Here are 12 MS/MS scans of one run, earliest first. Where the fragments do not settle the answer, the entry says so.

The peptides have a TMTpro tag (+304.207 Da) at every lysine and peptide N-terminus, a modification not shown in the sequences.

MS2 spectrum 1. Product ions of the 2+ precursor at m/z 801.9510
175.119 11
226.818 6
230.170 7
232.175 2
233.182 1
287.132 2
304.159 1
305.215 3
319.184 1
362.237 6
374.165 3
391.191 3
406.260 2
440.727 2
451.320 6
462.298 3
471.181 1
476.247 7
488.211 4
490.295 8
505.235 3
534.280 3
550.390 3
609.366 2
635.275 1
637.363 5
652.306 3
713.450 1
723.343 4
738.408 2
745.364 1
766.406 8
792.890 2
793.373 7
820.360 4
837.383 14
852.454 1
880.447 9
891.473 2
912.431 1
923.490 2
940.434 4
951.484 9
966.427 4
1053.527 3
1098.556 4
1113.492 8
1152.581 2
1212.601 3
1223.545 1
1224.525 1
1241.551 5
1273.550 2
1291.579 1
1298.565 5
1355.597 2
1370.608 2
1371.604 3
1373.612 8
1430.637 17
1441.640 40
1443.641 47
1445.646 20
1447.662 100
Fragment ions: 451.320 = y1 +K | 550.390 = y2 +V | 534.280 = b2 +ND | 940.434 = b5 +YNE | 1053.527 = b6 +I | 1152.581 = b7 +V | 793.373 = b4-H2O | 305.215 = cleaved tag
Top candidate: NDYNEIVK
Estimated confidence: 90%
Next best: none in contention
Calculated monoisotopic mass: 1601.8910 Da
Matched intensity: 7%
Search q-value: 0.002
Organism: Bdellovibrio bacteriovorus
Likely also present: GQFENAFNSER (2+), giving 175.119 = y1 | 304.159 = y2 | 391.191 = y3 | 490.295 = b2 | 505.235 = y4 | 637.363 = b3 | 652.306 = y5 | 723.343 = y6 | 766.406 = b4 | 837.383 = y7 | 880.447 = b5 | 951.484 = b6 | 966.427 = y8 | 1098.556 = b7 | 1113.492 = y9 | 1212.601 = b8 | 1241.551 = y10

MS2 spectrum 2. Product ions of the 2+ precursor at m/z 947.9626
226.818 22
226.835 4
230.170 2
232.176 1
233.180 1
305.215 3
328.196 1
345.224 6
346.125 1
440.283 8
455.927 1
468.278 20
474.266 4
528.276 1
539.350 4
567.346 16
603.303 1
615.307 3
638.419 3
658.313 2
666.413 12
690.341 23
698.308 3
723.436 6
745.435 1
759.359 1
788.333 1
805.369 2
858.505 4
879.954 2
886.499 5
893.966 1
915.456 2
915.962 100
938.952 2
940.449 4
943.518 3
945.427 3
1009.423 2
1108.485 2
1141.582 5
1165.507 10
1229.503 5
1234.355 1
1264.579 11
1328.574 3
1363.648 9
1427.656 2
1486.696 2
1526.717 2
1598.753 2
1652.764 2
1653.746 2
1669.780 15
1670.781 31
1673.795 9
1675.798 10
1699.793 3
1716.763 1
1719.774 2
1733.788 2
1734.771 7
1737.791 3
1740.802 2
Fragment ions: 345.224 = y3 +LGR | 474.266 = y4 +E | 603.303 = y5 +E | 690.341 = y6 +S | 805.369 = y7 +D | 1009.423 = y9 +GM[Oxidation] | 1229.503 = y11 +GY | 1328.574 = y12 +V | 1427.656 = y13 +V | 468.278 = b1 +Y | 567.346 = b2 +V | 666.413 = b3 +V | 723.436 = b4 +G | 886.499 = b5 +Y | 943.518 = b6 +G | 328.196 = y3-NH3 | 788.333 = y7-NH3 | 945.427 = y9-CH4SO | 1108.485 = y10-CH4SO | 1165.507 = y11-CH4SO | 1264.579 = y12-CH4SO | 1363.648 = y13-CH4SO | 1141.582 = b8-CH4SO | 1486.696 = b11-CH4SO | 440.283 = a1 | 539.350 = a2 | 638.419 = a3 | 858.505 = a5 | 915.962 = parent-CH4SO++ | 938.952 = parent-H2O++ | 346.125 = SEE internal | 305.215 = cleaved tag
Top candidate: YVVGYGM[Oxidation]DSEELGR
Estimated confidence: 50%
Next best: YVVGYGM[Oxidation]DSEEIGR (confidence 50%)
These differ only by I and L, which have the same mass.

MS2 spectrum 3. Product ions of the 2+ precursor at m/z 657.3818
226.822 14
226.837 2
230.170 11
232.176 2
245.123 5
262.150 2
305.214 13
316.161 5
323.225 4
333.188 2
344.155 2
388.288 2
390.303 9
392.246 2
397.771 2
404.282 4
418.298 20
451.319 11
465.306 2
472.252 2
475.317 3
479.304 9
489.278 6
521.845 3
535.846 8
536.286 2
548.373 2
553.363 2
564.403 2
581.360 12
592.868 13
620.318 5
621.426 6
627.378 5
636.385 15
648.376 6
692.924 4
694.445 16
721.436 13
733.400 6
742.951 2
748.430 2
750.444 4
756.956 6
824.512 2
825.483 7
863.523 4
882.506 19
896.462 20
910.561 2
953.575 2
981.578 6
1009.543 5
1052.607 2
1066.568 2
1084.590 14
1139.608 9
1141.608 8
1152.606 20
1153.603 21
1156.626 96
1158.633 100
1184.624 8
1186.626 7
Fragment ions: 262.150 = y2 +SR | 333.188 = y3 +A | 489.278 = y5 +GV | 620.318 = y6 +M | 733.400 = y7 +L | 896.462 = y8 +Y | 418.298 = b1 +L | 581.360 = b2 +Y | 694.445 = b3 +L | 825.483 = b4 +M | 882.506 = b5 +G | 981.578 = b6 +V | 1052.607 = b7 +A | 245.123 = y2-NH3 | 316.161 = y3-NH3 | 472.252 = y5-NH3 | 390.303 = a1 | 553.363 = a2 | 953.575 = a6 | 648.376 = parent-H2O++ | 305.214 = cleaved tag
Top candidate: LYLMGVASR
Estimated confidence: 99%
Next best: none in contention
Calculated monoisotopic mass: 1312.7498 Da
Matched intensity: 27%
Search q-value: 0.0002
Organism: Bdellovibrio bacteriovorus

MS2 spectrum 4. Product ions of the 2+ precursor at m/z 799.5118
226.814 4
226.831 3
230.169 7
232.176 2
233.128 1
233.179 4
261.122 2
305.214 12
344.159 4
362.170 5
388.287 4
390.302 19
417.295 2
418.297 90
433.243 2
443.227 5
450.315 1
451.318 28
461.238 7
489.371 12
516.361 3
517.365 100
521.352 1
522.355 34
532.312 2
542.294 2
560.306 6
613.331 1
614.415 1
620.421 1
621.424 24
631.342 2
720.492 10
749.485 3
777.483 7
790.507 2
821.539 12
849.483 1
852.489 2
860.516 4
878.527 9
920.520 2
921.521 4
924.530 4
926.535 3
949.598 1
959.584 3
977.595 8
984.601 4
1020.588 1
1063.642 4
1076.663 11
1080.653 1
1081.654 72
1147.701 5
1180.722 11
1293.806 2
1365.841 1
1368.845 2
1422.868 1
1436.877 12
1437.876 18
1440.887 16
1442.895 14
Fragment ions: 451.318 = y1 +K | 522.355 = y2 +A | 621.424 = y3 +V | 720.492 = y4 +V | 821.539 = y5 +T | 984.601 = y6 +Y | 1081.654 = y7 +P | 1180.722 = y8 +V | 418.297 = b1 +L | 517.365 = b2 +V | 614.415 = b3 +P | 777.483 = b4 +Y | 878.527 = b5 +T | 977.595 = b6 +V | 1076.663 = b7 +V | 1147.701 = b8 +A | 1063.642 = y7-H2O | 860.516 = b5-H2O | 959.584 = b6-H2O | 390.302 = a1 | 489.371 = a2 | 749.485 = a4 | 949.598 = a6 | 790.507 = parent-H2O++ | 233.128 = PY-CO internal | 261.122 = PY internal | 344.159 = PYT-H2O internal | 362.170 = PYT internal | 461.238 = VPYT internal | 560.306 = PYTVV internal | 631.342 = PYTVVA internal | 305.214 = cleaved tag
Top candidate: LVPYTVVAK
Estimated confidence: 99%
Next best: none in contention
Calculated monoisotopic mass: 1597.0100 Da
Matched intensity: 80%
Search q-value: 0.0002
Organism: Bdellovibrio bacteriovorus

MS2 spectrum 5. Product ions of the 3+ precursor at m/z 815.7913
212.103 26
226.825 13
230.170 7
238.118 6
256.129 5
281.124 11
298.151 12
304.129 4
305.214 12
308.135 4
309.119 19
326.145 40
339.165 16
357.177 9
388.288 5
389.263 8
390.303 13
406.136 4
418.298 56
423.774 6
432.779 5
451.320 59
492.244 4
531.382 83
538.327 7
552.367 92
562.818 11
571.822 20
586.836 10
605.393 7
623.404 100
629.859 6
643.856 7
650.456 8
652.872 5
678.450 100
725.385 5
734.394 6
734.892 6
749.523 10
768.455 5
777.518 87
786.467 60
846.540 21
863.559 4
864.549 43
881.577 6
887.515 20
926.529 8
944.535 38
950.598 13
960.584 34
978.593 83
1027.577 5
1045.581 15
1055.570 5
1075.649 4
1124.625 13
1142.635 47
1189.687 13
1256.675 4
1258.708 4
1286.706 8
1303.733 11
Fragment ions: 451.320 = y1 +K | 552.367 = y2 +T | 623.404 = y3 +A | 786.467 = y4 +Y | 887.515 = y5 +T | 944.535 = y6 +G | 1045.581 = y7 +T | 1142.635 = y8 +P | 571.822 = y8++ | 1256.675 = y9 +N | 734.394 = y11++ +PN | 418.298 = b1 +L | 531.382 = b2 +I | 678.450 = b3 +F | 777.518 = b4 +V | 864.549 = b5 +S | 978.593 = b6 +N | 1075.649 = b7 +P | 1189.687 = b8 +N | 1303.733 = b9 +N | 605.393 = y3-H2O | 768.455 = y4-H2O | 926.529 = y6-H2O | 1027.577 = y7-H2O | 1124.625 = y8-H2O | 562.818 = y8-H2O++ | 725.385 = y11-H2O++ | 846.540 = b5-H2O | 960.584 = b6-H2O | 1286.706 = b9-NH3 | 390.303 = a1 | 650.456 = a3 | 749.523 = a4 | 950.598 = a6 | 212.103 = NP internal | 238.118 = PTG-H2O internal | 256.129 = PTG internal | 326.145 = NPN internal | 357.177 = PTGT internal | 305.214 = cleaved tag | 734.892 = y11++ 13C
Top candidate: LIFVSNPNNPTGTYATK
Estimated confidence: 99%
Next best: none in contention
Calculated monoisotopic mass: 2444.3561 Da
Matched intensity: 87%
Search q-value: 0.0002
Organism: Bdellovibrio bacteriovorus

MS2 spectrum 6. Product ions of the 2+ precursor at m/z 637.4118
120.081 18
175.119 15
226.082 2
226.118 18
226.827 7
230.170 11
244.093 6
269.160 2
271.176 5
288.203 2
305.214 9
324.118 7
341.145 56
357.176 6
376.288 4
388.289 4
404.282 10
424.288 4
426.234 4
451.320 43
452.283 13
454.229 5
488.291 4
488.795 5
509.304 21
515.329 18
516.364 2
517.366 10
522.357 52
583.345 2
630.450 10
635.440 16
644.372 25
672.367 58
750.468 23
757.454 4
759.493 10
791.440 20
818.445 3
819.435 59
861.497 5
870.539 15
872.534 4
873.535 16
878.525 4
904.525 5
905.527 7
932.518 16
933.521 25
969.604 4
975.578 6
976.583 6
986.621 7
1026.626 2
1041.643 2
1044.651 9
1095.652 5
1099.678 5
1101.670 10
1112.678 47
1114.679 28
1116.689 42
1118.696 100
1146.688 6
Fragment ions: 175.119 = y1 +R | 288.203 = y2 +L | 515.329 = y4 +NL | 644.372 = y5 +E | 757.454 = y6 +L | 870.539 = y7 +L | 404.282 = b1 +V | 517.366 = b2 +L | 630.450 = b3 +L | 759.493 = b4 +E | 873.535 = b5 +N | 986.621 = b6 +L | 271.176 = y2-NH3 | 376.288 = a1 | 305.214 = cleaved tag
Top candidate: VLLENLLR
Estimated confidence: 99%
Next best: none in contention
Calculated monoisotopic mass: 1272.8090 Da
Matched intensity: 16%
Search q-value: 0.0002
Organism: Bdellovibrio bacteriovorus

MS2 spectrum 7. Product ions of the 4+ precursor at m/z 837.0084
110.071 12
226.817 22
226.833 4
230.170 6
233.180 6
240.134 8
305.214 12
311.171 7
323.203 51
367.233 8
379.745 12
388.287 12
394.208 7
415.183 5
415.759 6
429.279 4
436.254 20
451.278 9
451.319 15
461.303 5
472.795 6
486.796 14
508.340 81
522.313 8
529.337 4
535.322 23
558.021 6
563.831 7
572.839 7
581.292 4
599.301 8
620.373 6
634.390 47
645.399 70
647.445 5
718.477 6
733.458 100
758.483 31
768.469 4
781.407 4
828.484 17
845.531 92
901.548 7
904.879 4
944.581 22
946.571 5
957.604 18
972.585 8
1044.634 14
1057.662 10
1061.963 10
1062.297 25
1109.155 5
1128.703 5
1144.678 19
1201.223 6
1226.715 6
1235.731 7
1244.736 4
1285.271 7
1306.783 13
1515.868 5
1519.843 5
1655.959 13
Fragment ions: 451.319 = y1 +K | 508.340 = y2 +G | 645.399 = y3 +H | 323.203 = y3++ | 758.483 = y4 +L | 379.745 = y4++ | 429.279 = y5++ +V | 944.581 = y6 +S | 472.795 = y6++ | 1057.662 = y7 +L | 529.337 = y7++ | 1128.703 = y8 +A | 1655.959 = y13 | 828.484 = y13++ | 1044.634 = y14++ +K | 1306.783 = y20++ | 436.254 = b1 +M | 535.322 = b2 +V | 634.390 = b3 +V | 733.458 = b4 +V | 901.548 = b6 +PA | 972.585 = b7 +A | 1144.678 = b9 +AT | 845.531 = b11++ +IK | 1109.155 = b16++ | 1201.223 = b18++ +AL | 1244.736 = b19++ +S | 946.571 = b22+++ +VLH | 1235.731 = b19-H2O++ | 1285.271 = b20-H2O++ | 240.134 = PAA internal | 311.171 = PAAA internal | 367.233 = VVPA internal | 415.183 = PSET internal | 599.301 = PSETLA internal | 718.477 = ATIK internal | 110.071 = imm(H) | 305.214 = cleaved tag
Top candidate: MVVVPAAATIKPSETLALSVLHGK
Estimated confidence: 99%
Next best: none in contention
Calculated monoisotopic mass: 3344.0087 Da
Matched intensity: 78%
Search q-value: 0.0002
Organism: Bdellovibrio bacteriovorus

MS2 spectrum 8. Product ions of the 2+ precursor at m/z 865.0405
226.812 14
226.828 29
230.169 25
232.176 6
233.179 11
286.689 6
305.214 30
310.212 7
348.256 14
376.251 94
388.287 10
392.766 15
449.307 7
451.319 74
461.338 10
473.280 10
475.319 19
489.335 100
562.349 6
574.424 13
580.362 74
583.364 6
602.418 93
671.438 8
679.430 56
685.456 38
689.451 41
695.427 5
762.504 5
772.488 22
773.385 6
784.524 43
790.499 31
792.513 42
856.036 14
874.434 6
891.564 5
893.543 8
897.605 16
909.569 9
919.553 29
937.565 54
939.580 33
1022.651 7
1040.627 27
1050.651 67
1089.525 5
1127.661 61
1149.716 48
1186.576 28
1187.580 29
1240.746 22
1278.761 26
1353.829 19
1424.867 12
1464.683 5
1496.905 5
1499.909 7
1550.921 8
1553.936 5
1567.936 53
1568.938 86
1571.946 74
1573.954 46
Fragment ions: 451.319 = y1 +K | 580.362 = y2 +E | 679.430 = y3 +V | 792.513 = y4 +L | 939.580 = y5 +F | 1040.627 = y6 +T | 1127.661 = y7 +S | 1240.746 = y8 +I | 1353.829 = y9 +L | 376.251 = b1 +A | 489.335 = b2 +L | 602.418 = b3 +I | 689.451 = b4 +S | 790.499 = b5 +T | 937.565 = b6 +F | 1050.651 = b7 +L | 1149.716 = b8 +V | 1278.761 = b9 +E | 562.349 = y2-H2O | 671.438 = b4-H2O | 772.488 = b5-H2O | 919.553 = b6-H2O | 348.256 = a1 | 461.338 = a2 | 574.424 = a3 | 762.504 = a5 | 909.569 = a6 | 1022.651 = a7 | 856.036 = parent-H2O++ | 305.214 = cleaved tag
Top candidate: ALISTFLVEK
Estimated confidence: 60%
Next best: ALISTFIVEK (confidence 35%)
These differ only by I and L, which have the same mass.

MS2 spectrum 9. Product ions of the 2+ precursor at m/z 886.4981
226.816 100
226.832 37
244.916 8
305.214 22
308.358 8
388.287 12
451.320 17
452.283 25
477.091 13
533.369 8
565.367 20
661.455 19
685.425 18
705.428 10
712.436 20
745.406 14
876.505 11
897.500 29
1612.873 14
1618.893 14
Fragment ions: 451.320 = y1 +K | 685.425 = y3 +FS | 897.500 = y5 +PD | 452.283 = b1 +F | 565.367 = b2 +L | 712.436 = b3 +F | 305.214 = cleaved tag
Top candidate: FLFYPDFSK
Estimated confidence: 99%
Next best: none in contention
Calculated monoisotopic mass: 1770.9842 Da
Matched intensity: 36%
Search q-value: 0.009
Organism: Bdellovibrio bacteriovorus

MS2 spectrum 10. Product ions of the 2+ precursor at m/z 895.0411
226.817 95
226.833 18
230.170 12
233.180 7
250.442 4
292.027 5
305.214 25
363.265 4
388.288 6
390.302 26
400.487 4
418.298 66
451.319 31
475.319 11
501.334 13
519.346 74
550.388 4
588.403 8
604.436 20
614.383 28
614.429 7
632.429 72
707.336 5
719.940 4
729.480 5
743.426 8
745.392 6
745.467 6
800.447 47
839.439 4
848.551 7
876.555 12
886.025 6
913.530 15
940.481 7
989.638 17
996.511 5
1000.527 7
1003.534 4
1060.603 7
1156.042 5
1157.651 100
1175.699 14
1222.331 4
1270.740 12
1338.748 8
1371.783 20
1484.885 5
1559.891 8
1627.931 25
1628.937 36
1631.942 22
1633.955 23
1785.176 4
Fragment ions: 451.319 = y1 +K | 614.383 = y2 +Y | 743.426 = y3 +E | 800.447 = y4 +G | 913.530 = y5 +L | 1060.603 = y6 +F | 1157.651 = y7 +P | 1270.740 = y8 +L | 1371.783 = y9 +T | 418.298 = b1 +I | 519.346 = b2 +T | 632.429 = b3 +L | 729.480 = b4 +P | 876.555 = b5 +F | 989.638 = b6 +L | 1175.699 = b8 +GE | 501.334 = b2-H2O | 390.302 = a1 | 604.436 = a3 | 848.551 = a5 | 707.336 = PFLGEY internal | 305.214 = cleaved tag
Top candidate: ITLPFLGEYK
Estimated confidence: 99%
Next best: none in contention
Calculated monoisotopic mass: 1788.0683 Da
Matched intensity: 62%
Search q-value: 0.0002
Organism: Bdellovibrio bacteriovorus

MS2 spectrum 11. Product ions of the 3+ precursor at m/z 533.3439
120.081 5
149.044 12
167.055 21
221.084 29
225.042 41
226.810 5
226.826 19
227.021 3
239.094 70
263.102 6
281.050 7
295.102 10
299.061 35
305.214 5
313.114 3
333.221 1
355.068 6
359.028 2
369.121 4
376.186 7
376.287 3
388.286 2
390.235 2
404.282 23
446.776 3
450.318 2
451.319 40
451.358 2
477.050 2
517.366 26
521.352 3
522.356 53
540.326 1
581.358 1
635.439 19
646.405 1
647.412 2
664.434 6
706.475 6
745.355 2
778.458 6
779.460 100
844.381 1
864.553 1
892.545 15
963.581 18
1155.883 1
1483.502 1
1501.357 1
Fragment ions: 451.319 = y1 +K | 522.356 = y2 +A | 635.439 = y3 +L | 706.475 = y4 +A | 404.282 = b1 +V | 517.366 = b2 +L | 664.434 = b3 +F | 779.460 = b4 +D | 892.545 = b5 +L | 963.581 = b6 +A | 376.287 = a1 | 864.553 = a5 | 263.102 = FD internal | 376.186 = LFD internal | 120.081 = imm(F) | 305.214 = cleaved tag
Top candidate: VLFDLALAK
Estimated confidence: 99%
Next best: none in contention
Calculated monoisotopic mass: 1597.0100 Da
Matched intensity: 52%
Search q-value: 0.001
Organism: Bdellovibrio bacteriovorus

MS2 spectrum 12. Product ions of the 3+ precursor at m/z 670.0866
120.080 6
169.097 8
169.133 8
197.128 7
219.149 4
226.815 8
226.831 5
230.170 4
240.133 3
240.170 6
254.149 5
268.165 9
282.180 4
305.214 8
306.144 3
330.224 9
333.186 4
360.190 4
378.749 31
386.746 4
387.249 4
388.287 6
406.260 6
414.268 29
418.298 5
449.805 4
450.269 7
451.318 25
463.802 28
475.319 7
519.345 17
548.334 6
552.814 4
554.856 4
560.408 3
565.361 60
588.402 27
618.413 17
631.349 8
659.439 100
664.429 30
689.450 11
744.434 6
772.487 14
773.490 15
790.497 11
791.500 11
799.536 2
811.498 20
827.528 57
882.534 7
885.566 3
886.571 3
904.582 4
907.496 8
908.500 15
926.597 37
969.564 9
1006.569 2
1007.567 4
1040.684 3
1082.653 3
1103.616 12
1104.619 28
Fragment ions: 451.318 = y1 +K | 565.361 = y2 +N | 664.429 = y3 +V | 811.498 = y4 +F | 882.534 = y5 +A | 969.564 = y6 +S | 1082.653 = y7 +I | 418.298 = b1 +L | 475.319 = b2 +G | 588.402 = b3 +I | 659.439 = b4 +A | 827.528 = b6 +PA | 926.597 = b7 +V | 548.334 = y2-NH3 | 560.408 = a3 | 799.536 = a6 | 169.097 = AP internal | 240.133 = APA internal | 268.165 = PAV internal | 282.180 = IAP internal | 306.144 = SAF internal | 120.080 = imm(F) | 305.214 = cleaved tag
Top candidate: LGIAPAVISAFVNK
Estimated confidence: 99%
Next best: none in contention
Calculated monoisotopic mass: 2007.2378 Da
Matched intensity: 53%
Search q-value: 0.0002
Organism: Bdellovibrio bacteriovorus
Likely also present: TLVATLPVYLNALTGR (3+), giving 333.186 = y3 | 519.345 = b2 | 618.413 = b3 | 631.349 = y6 | 689.450 = b4 | 744.434 = y7 | 790.497 = b5 | 907.496 = y8 | 1006.569 = y9 | 1103.616 = y10

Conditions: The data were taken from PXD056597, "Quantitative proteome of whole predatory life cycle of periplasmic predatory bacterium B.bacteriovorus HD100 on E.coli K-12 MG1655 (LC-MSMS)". Material from Bdellovibrio bacteriovorus HD100 was analysed. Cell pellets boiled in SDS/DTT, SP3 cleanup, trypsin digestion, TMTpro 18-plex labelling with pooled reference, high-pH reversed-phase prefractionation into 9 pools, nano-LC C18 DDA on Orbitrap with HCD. Sample details: strain: HD100 and K-12 MG1655; material: cell pellet; genotype: wild type; medium: Ca/HEPES buffer. Digest: trypsin. Which instrument? Orbitrap Fusion Lumos.